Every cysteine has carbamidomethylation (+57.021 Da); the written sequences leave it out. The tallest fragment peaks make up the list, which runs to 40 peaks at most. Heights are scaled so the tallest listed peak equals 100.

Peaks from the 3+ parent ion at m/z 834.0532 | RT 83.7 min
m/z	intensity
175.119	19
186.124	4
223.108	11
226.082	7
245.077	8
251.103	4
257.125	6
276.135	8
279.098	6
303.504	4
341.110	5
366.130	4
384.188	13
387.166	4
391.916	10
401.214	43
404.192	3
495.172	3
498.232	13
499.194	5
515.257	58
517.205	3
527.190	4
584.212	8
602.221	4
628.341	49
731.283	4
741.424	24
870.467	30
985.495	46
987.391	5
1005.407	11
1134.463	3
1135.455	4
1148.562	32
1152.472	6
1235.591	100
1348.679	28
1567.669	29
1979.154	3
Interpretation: ENDWGFQQFISYDELLNPER - confident
Elemental formula: C113H158N28O37; Explained intensity: 90%; Bonds covered: 12 of 19; Source protein: Ubiquitin carboxyl-terminal hydrolase 7 (A0A3Q0KIU5); Species: Schistosoma mansoni
Labelled peaks: 175.119 = y1+, 223.108 = SY-CO internal, 226.082 = b2-H2O+, 245.077 = DE internal, 251.103 = SY internal, 257.125 = QQ internal, 276.135 = FQ internal, 279.098 = YD internal, 341.110 = b3-H2O+, 366.130 = SYD internal, 384.188 = y3-NH3+, 401.214 = y3+, 404.192 = FQQ internal, 495.172 = SYDE internal, 498.232 = y4-NH3+, 515.257 = y4+, 527.190 = b4-H2O+, 584.212 = b5-H2O+, 602.221 = b5+, 628.341 = y5+, 731.283 = b6-H2O+, 741.424 = y6+, 870.467 = y7+, 985.495 = y8+, 987.391 = b8-H2O+, 1005.407 = b8+, 1134.463 = b9-H2O+, 1135.455 = b9-NH3+, 1148.562 = y9+, 1152.472 = b9+, 1235.591 = y10+, 1348.679 = y11+

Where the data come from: Taxon: Schistosoma mansoni. Sample conditions: material: esophageal fragment; time: adult, 45 days after mouse infection. Protease: trypsin.